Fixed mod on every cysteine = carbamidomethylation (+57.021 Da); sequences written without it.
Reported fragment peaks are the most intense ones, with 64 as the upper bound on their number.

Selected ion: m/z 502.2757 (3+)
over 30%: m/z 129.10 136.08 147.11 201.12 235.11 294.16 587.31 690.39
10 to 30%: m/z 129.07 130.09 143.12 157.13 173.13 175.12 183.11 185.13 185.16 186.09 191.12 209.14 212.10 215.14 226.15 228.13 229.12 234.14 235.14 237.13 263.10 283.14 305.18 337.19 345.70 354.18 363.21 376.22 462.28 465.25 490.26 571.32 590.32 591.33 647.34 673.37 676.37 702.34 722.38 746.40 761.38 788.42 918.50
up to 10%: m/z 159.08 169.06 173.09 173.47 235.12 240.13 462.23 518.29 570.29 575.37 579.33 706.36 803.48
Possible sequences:
* KPHVLDIDPNAASK: 99%
Modified residues: none; Molecular formula: C66H109N19O21; Calculated mass: 1503.8045 Da; Matched intensity: 47%; Cleavages seen: 12 of 13; Precursor neutral mass: 1503.805 Da; Stretches of unproven order: K1-P2
Matched peaks: y6 at 587.31, y1-18 at 129.10, b6 at 690.39, y6^2 at 294.16, y1 at 147.11, b6^2 at 345.70, y7 at 702.34, b2 at 226.15, y5 at 490.26, y4 at 376.22, y1-17 at 130.09, b4 at 462.28, b6-17^2 at 337.19, b6-17 at 673.37, internal PNA at 283.14, internal HVLD at 465.25, y2 at 234.14, b8 at 918.50, y3 at 305.18, b3 at 363.21, internal PNAA at 354.18, y6-17 at 570.29, b7 at 803.48, b5 at 575.37

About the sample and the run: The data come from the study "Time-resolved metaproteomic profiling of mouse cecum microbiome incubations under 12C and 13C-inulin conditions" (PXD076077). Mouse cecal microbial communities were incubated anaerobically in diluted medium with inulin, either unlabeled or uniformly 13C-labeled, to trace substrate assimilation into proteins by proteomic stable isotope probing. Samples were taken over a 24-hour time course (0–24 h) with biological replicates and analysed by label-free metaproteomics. Proteins were digested with trypsin. Peptides were fragmented with HCD and the spectra were recorded on Orbitrap Fusion.